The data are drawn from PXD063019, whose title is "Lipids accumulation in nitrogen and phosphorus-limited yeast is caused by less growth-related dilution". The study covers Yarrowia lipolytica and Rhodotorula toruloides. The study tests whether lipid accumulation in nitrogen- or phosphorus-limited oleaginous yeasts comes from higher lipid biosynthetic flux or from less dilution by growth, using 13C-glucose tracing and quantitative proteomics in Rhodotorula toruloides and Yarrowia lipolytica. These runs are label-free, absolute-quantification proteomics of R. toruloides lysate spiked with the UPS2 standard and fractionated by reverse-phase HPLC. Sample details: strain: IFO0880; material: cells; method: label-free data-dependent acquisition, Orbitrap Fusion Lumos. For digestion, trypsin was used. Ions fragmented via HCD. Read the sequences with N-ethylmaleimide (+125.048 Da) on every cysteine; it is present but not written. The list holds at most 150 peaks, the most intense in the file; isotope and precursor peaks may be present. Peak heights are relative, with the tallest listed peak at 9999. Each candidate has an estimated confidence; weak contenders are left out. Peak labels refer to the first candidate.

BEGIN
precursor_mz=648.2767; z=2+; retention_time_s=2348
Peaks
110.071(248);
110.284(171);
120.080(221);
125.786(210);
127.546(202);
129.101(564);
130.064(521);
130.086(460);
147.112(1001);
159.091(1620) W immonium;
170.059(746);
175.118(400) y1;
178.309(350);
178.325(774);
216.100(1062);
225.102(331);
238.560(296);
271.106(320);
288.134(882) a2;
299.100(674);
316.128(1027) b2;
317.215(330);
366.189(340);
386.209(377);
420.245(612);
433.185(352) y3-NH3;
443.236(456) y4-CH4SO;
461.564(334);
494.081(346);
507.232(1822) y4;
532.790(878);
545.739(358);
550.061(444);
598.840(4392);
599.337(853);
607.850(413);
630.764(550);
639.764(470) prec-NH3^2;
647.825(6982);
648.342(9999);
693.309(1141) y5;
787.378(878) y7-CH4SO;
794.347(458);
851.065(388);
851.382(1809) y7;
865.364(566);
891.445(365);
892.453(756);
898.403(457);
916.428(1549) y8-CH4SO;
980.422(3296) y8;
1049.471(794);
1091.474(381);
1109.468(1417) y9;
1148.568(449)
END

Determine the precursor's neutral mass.
Neutral mass: 1294.539 Da; formula: (m/z − 1.00728) × 2.

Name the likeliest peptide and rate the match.
WEEGTWGM[+15.9949]QR [confident]

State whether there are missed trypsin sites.
No missed sites.

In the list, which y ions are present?
y1, y4, y5, y7, y8 and y9.